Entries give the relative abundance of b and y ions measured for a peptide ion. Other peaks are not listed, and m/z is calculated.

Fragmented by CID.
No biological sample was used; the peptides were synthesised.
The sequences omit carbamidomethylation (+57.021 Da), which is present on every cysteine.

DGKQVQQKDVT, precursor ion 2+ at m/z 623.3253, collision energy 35
mz: 219.134; relInt: 40; label: y2 / mz: 301.151; relInt: 40; label: b3 / mz: 359.690; relInt: 20; label: y6²⁺ / mz: 409.224; relInt: 20; label: y7²⁺ / mz: 429.209; relInt: 80; label: b4 / mz: 456.749; relInt: 170; label: b8²⁺ / mz: 462.256; relInt: 140; label: y4 / mz: 514.262; relInt: 579; label: b9²⁺ / mz: 528.278; relInt: 210; label: b5 / mz: 537.301; relInt: 80; label: y9²⁺
mz: 563.796; relInt: 999; label: b10²⁺ / mz: 565.812; relInt: 859; label: y10²⁺ / mz: 590.314; relInt: 240; label: y5 / mz: 656.336; relInt: 170; label: b6 / mz: 718.373; relInt: 90; label: y6 / mz: 784.395; relInt: 160; label: b7 / mz: 817.441; relInt: 140; label: y7 / mz: 912.490; relInt: 140; label: b8 / mz: 945.500; relInt: 100; label: y8 / mz: 1027.517; relInt: 20; label: b9
mz: 1126.585; relInt: 20; label: b10

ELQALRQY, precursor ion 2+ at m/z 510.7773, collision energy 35
mz: 182.081; relInt: 80; label: y1 / mz: 243.134; relInt: 40; label: b2 / mz: 310.140; relInt: 100; label: y2 / mz: 325.685; relInt: 20; label: y5²⁺ / mz: 371.193; relInt: 60; label: b3 / mz: 389.714; relInt: 170; label: y6²⁺ / mz: 420.240; relInt: 140; label: b7²⁺ / mz: 442.230; relInt: 50; label: b4 / mz: 446.256; relInt: 20; label: y7²⁺ / mz: 466.241; relInt: 999; label: y3
mz: 555.314; relInt: 90; label: b5 / mz: 579.325; relInt: 290; label: y4 / mz: 650.362; relInt: 360; label: y5 / mz: 711.415; relInt: 130; label: b6 / mz: 778.421; relInt: 140; label: y6 / mz: 839.473; relInt: 100; label: b7

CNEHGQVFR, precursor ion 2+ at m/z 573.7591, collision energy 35
mz: 175.119; relInt: 120; label: y1 / mz: 275.081; relInt: 120; label: b2 / mz: 322.187; relInt: 200; label: y2 / mz: 372.201; relInt: 200; label: y6²⁺ / mz: 404.123; relInt: 200; label: b3 / mz: 413.169; relInt: 280; label: b7²⁺ / mz: 421.256; relInt: 240; label: y3 / mz: 436.722; relInt: 80; label: y7²⁺ / mz: 486.703; relInt: 120; label: b8²⁺ / mz: 493.744; relInt: 200; label: y8²⁺
mz: 541.182; relInt: 999; label: b4 / mz: 549.314; relInt: 240; label: y4 / mz: 598.204; relInt: 80; label: b5 / mz: 606.336; relInt: 719; label: y5 / mz: 726.262; relInt: 160; label: b6 / mz: 743.395; relInt: 719; label: y6 / mz: 825.331; relInt: 160; label: b7 / mz: 872.437; relInt: 240; label: y7 / mz: 972.399; relInt: 240; label: b8

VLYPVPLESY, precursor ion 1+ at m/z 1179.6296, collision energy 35
mz: 473.276; relInt: 10; label: b4 / mz: 572.344; relInt: 60; label: b5 / mz: 608.293; relInt: 999; label: y5 / mz: 707.361; relInt: 10; label: y6 / mz: 782.481; relInt: 90; label: b7 / mz: 804.414; relInt: 819; label: y7 / mz: 911.524; relInt: 210; label: b8 / mz: 967.477; relInt: 609; label: y8 / mz: 998.556; relInt: 160; label: b9

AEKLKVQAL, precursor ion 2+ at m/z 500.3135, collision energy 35
mz: 201.087; relInt: 140; label: b2 / mz: 203.139; relInt: 110; label: y2 / mz: 329.182; relInt: 80; label: b3 / mz: 331.198; relInt: 50; label: y3 / mz: 335.218; relInt: 20; label: b6²⁺ / mz: 399.248; relInt: 70; label: b7²⁺ / mz: 400.274; relInt: 999; label: y7²⁺ / mz: 430.266; relInt: 70; label: y4 / mz: 434.766; relInt: 380; label: b8²⁺ / mz: 442.266; relInt: 340; label: b4
mz: 464.795; relInt: 100; label: y8²⁺ / mz: 558.361; relInt: 430; label: y5 / mz: 570.361; relInt: 100; label: b5 / mz: 669.429; relInt: 190; label: b6 / mz: 671.445; relInt: 679; label: y6 / mz: 797.488; relInt: 220; label: b7 / mz: 799.540; relInt: 330; label: y7 / mz: 868.525; relInt: 60; label: b8

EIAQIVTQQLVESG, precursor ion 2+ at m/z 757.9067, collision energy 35
mz: 292.114; relInt: 100; label: y3 / mz: 391.182; relInt: 67; label: y4 / mz: 442.230; relInt: 67; label: b4 / mz: 555.314; relInt: 233; label: b5 / mz: 632.325; relInt: 133; label: y6 / mz: 654.382; relInt: 999; label: b6 / mz: 861.431; relInt: 699; label: y8 / mz: 883.488; relInt: 166; label: b8 / mz: 960.500; relInt: 166; label: y9 / mz: 1011.547; relInt: 100; label: b9
mz: 1073.584; relInt: 33; label: y10 / mz: 1124.631; relInt: 166; label: b10 / mz: 1223.699; relInt: 366; label: b11 / mz: 1352.742; relInt: 100; label: b12

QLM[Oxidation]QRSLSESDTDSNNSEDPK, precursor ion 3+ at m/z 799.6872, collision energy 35
mz: 244.166; relInt: 189; label: y2 / mz: 359.193; relInt: 67; label: y3 / mz: 389.185; relInt: 22; label: b3 / mz: 402.180; relInt: 22; label: y7²⁺ / mz: 437.234; relInt: 33; label: b7²⁺ / mz: 445.696; relInt: 33; label: y8²⁺ / mz: 488.235; relInt: 67; label: y4 / mz: 545.271; relInt: 89; label: b9²⁺ / mz: 553.733; relInt: 22; label: y10²⁺ / mz: 575.267; relInt: 89; label: y5
mz: 588.788; relInt: 55; label: b10²⁺ / mz: 611.247; relInt: 33; label: y11²⁺ / mz: 646.301; relInt: 178; label: b11²⁺ / mz: 654.763; relInt: 67; label: y12²⁺ / mz: 673.345; relInt: 44; label: b5 / mz: 689.310; relInt: 133; label: y6 / mz: 696.825; relInt: 100; label: b12²⁺ / mz: 719.284; relInt: 22; label: y13²⁺ / mz: 754.338; relInt: 222; label: b13²⁺ / mz: 760.377; relInt: 44; label: b6
mz: 762.800; relInt: 78; label: y14²⁺ / mz: 854.876; relInt: 111; label: b15²⁺ / mz: 873.461; relInt: 100; label: b7 / mz: 890.385; relInt: 222; label: y8 / mz: 911.897; relInt: 67; label: b16²⁺ / mz: 940.909; relInt: 78; label: y17²⁺ / mz: 955.413; relInt: 44; label: b17²⁺ / mz: 960.493; relInt: 33; label: b8 / mz: 1004.938; relInt: 33; label: y18²⁺ / mz: 1005.412; relInt: 244; label: y9
mz: 1019.935; relInt: 289; label: b18²⁺ / mz: 1077.448; relInt: 999; label: b19²⁺ / mz: 1078.456; relInt: 189; label: y19²⁺ / mz: 1089.536; relInt: 67; label: b9 / mz: 1106.460; relInt: 189; label: y10 / mz: 1125.974; relInt: 22; label: b20²⁺ / mz: 1134.998; relInt: 22; label: y20²⁺ / mz: 1221.487; relInt: 78; label: y11 / mz: 1291.595; relInt: 55; label: b11 / mz: 1308.519; relInt: 55; label: y12
mz: 1437.561; relInt: 22; label: y13 / mz: 1524.593; relInt: 22; label: y14

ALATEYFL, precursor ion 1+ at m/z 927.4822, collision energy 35
mz: 357.213; relInt: 21; label: b4 / mz: 442.234; relInt: 43; label: y3 / mz: 486.256; relInt: 86; label: b5 / mz: 571.276; relInt: 21; label: y4 / mz: 649.319; relInt: 473; label: b6 / mz: 672.324; relInt: 75; label: y5 / mz: 743.361; relInt: 64; label: y6 / mz: 796.388; relInt: 999; label: b7 / mz: 856.445; relInt: 21; label: y7

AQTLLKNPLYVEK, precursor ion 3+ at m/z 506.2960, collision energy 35
mz: 200.103; relInt: 102; label: b2 / mz: 301.151; relInt: 31; label: b3 / mz: 328.211; relInt: 20; label: b6²⁺ / mz: 375.224; relInt: 235; label: y3 / mz: 385.232; relInt: 61; label: b7²⁺ / mz: 414.235; relInt: 20; label: b4 / mz: 431.737; relInt: 51; label: y7²⁺ / mz: 433.758; relInt: 61; label: b8²⁺ / mz: 490.300; relInt: 133; label: b9²⁺ / mz: 495.785; relInt: 92; label: y8²⁺
mz: 527.319; relInt: 41; label: b5 / mz: 538.287; relInt: 235; label: y4 / mz: 552.327; relInt: 122; label: y9²⁺ / mz: 571.832; relInt: 41; label: b10²⁺ / mz: 608.869; relInt: 184; label: y10²⁺ / mz: 651.371; relInt: 61; label: y5 / mz: 655.414; relInt: 41; label: b6 / mz: 659.392; relInt: 999; label: y11²⁺ / mz: 685.888; relInt: 10; label: b12²⁺ / mz: 748.424; relInt: 92; label: y6
mz: 769.457; relInt: 41; label: b7 / mz: 862.467; relInt: 31; label: y7

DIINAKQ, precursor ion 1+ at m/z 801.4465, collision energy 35
mz: 229.118; relInt: 20; label: b2 / mz: 275.171; relInt: 120; label: y2 / mz: 342.202; relInt: 60; label: b3 / mz: 346.208; relInt: 70; label: y3 / mz: 456.245; relInt: 130; label: b4 / mz: 460.251; relInt: 180; label: y4 / mz: 527.282; relInt: 999; label: b5 / mz: 573.336; relInt: 150; label: y5 / mz: 655.377; relInt: 310; label: b6 / mz: 686.420; relInt: 170; label: y6

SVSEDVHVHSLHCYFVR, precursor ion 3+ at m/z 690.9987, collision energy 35
mz: 274.187; relInt: 10; label: y2 / mz: 441.208; relInt: 20; label: y6²⁺ / mz: 518.209; relInt: 20; label: b5 / mz: 539.252; relInt: 10; label: b10²⁺ / mz: 541.266; relInt: 40; label: y8²⁺ / mz: 584.319; relInt: 30; label: y4 / mz: 609.795; relInt: 70; label: y9²⁺ / mz: 617.278; relInt: 20; label: b6 / mz: 659.330; relInt: 60; label: y10²⁺ / mz: 664.323; relInt: 70; label: b12²⁺
mz: 727.859; relInt: 120; label: y11²⁺ / mz: 744.350; relInt: 50; label: y5 / mz: 754.337; relInt: 10; label: b7 / mz: 777.393; relInt: 110; label: y12²⁺ / mz: 825.870; relInt: 20; label: b14²⁺ / mz: 834.907; relInt: 120; label: y13²⁺ / mz: 853.405; relInt: 20; label: b8 / mz: 881.409; relInt: 30; label: y6 / mz: 899.428; relInt: 110; label: y14²⁺ / mz: 942.944; relInt: 999; label: y15²⁺
mz: 948.939; relInt: 10; label: b16²⁺ / mz: 990.464; relInt: 20; label: b9 / mz: 1081.525; relInt: 10; label: y8 / mz: 1218.584; relInt: 30; label: y9

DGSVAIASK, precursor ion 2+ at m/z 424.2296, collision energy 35
mz: 147.113; relInt: 65; label: y1 / mz: 173.056; relInt: 117; label: b2 / mz: 234.145; relInt: 130; label: y2 / mz: 260.088; relInt: 298; label: b3 / mz: 294.689; relInt: 156; label: y6²⁺ / mz: 305.182; relInt: 389; label: y3 / mz: 338.205; relInt: 104; label: y7²⁺ / mz: 359.156; relInt: 311; label: b4 / mz: 366.716; relInt: 39; label: y8²⁺ / mz: 418.266; relInt: 298; label: y4
mz: 430.193; relInt: 39; label: b5 / mz: 489.303; relInt: 999; label: y5 / mz: 543.277; relInt: 156; label: b6 / mz: 588.372; relInt: 558; label: y6 / mz: 614.314; relInt: 104; label: b7 / mz: 675.404; relInt: 272; label: y7 / mz: 701.346; relInt: 78; label: b8

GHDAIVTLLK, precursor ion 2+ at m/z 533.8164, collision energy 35
mz: 195.088; relInt: 300; label: b2 / mz: 260.197; relInt: 40; label: y2 / mz: 310.115; relInt: 140; label: b3 / mz: 373.281; relInt: 30; label: y3 / mz: 381.152; relInt: 130; label: b4 / mz: 404.222; relInt: 10; label: b8²⁺ / mz: 474.329; relInt: 120; label: y4 / mz: 494.236; relInt: 130; label: b5 / mz: 505.306; relInt: 130; label: y9²⁺ / mz: 573.397; relInt: 200; label: y5
mz: 593.304; relInt: 80; label: b6 / mz: 686.481; relInt: 220; label: y6 / mz: 694.352; relInt: 50; label: b7 / mz: 757.518; relInt: 370; label: y7 / mz: 807.436; relInt: 120; label: b8 / mz: 872.545; relInt: 999; label: y8 / mz: 920.520; relInt: 130; label: b9